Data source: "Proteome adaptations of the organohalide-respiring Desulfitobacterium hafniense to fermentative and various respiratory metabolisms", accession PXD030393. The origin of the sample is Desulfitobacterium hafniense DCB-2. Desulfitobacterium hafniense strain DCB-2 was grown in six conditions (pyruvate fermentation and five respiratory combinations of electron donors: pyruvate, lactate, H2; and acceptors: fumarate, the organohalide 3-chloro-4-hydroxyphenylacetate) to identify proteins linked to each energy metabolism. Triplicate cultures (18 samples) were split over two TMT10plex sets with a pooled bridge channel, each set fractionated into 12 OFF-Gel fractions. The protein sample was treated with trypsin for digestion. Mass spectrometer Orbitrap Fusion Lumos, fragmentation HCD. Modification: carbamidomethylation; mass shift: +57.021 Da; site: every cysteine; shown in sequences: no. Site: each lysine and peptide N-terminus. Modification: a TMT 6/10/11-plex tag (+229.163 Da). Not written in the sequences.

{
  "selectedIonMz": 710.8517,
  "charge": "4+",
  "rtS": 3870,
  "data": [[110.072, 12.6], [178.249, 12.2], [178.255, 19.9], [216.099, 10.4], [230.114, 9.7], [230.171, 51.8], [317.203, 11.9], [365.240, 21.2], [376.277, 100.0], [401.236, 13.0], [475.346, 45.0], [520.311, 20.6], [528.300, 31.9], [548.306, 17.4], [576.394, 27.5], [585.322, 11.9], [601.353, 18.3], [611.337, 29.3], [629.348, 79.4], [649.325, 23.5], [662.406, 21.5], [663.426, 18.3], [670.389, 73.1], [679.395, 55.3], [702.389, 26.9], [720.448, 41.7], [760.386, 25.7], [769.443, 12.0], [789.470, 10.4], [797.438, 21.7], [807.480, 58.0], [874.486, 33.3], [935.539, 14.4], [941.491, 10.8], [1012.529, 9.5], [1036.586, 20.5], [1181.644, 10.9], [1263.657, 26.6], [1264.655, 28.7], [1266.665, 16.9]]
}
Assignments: internal NT at 216.099, internal QT at 230.114, intact tag at 230.171, y1 at 376.277, y2 at 475.346, b3 at 528.300, y3 at 576.394, a4 at 601.353, b4-H2O at 611.337, b4 at 629.348, y4 at 663.426, y5 at 720.448, a6 at 769.443, y6-H2O at 789.470, b6 at 797.438, y6 at 807.480, y7 at 935.539, b8 at 941.491, b9 at 1012.529, y8 at 1036.586
Proposed peptides: {"AP(ox)NTPASGANGDGSM(ox)SQTQSGSTVK": "50%"}
Measured neutral mass: 2839.378 Da